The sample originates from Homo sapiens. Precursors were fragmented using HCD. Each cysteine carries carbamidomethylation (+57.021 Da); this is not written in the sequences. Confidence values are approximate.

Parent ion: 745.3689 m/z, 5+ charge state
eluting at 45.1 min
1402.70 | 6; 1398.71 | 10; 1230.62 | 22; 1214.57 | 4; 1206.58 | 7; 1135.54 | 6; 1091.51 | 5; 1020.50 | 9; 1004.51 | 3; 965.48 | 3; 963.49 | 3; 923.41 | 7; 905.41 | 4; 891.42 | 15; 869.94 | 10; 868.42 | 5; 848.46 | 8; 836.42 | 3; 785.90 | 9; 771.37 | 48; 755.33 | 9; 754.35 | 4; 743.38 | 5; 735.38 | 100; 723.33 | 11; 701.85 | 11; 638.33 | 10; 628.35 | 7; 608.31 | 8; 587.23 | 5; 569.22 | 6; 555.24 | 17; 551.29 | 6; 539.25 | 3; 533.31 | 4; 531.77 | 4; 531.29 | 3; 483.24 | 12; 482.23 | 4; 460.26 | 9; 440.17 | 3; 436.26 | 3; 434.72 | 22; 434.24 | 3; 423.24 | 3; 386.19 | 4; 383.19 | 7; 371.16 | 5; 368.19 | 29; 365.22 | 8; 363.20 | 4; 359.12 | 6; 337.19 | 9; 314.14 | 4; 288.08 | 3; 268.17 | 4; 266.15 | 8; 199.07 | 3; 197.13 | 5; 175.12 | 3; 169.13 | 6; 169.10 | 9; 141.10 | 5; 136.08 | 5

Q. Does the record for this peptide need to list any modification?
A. No, there is none to report.

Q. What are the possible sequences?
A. PPAVENYPPPPAPAPTDGSEPAPAPVADGDIPSQFTR
Probability correct: 99%

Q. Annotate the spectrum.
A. {"y(1) +R": 175.12, "y(3) +FT": 423.24, "y(5) +SQ": 638.33, "y(6) +P": 735.38, "y(6)²⁺": 368.19, "y(7) +I": 848.46, "y(8) +D": 963.49, "y(10) +DG": 1135.54, "y(11) +A": 1206.58, "y(13) +PV": 1402.70, "y(13)²⁺": 701.85, "y(15)²⁺ +PA": 785.90, "y(17)²⁺ +PA": 869.94, "b(3) +PPA": 266.15, "b(4) +V": 365.22, "b(6) +EN": 608.31, "b(7) +Y": 771.37, "b(8) +P": 868.42, "b(9) +P": 965.48, "b(12) +PPA": 1230.62, "b(14) +PA": 1398.71, "b(7)-NH3": 754.35, "a(7)": 743.38, "internal PA-CO": 141.10, "internal PA": 169.10, "internal PV-CO": 169.13, "internal PV": 197.13, "internal PAV": 268.17, "internal DGD": 288.08, "internal PTD": 314.14, "internal PAPA": 337.19, "internal ADGD": 359.12, "internal PPPA": 363.20, "internal PTDG": 371.16, "internal PVAD": 383.19, "internal PPAPA": 434.24, "internal PPPPA": 460.26, "internal PAPTD": 482.23, "internal PPPAPA": 531.29, "internal PAPAPV": 533.31, "internal PAPTDG": 539.25, "internal PVADGD": 555.24, "internal PTDGSE": 587.23, "imm(Y)": 136.08}

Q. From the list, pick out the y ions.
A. y1, y3, y5, y6, y7, y8, y10, y11, y13, y15 and y17.

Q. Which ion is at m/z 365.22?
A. m/z 365.22, ion b(4), the first 4 residues (PPAV), charge 1+.

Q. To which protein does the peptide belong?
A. Protein Smaug homolog 2 (SAMD4B, Q5PRF9), residues 441 to 477.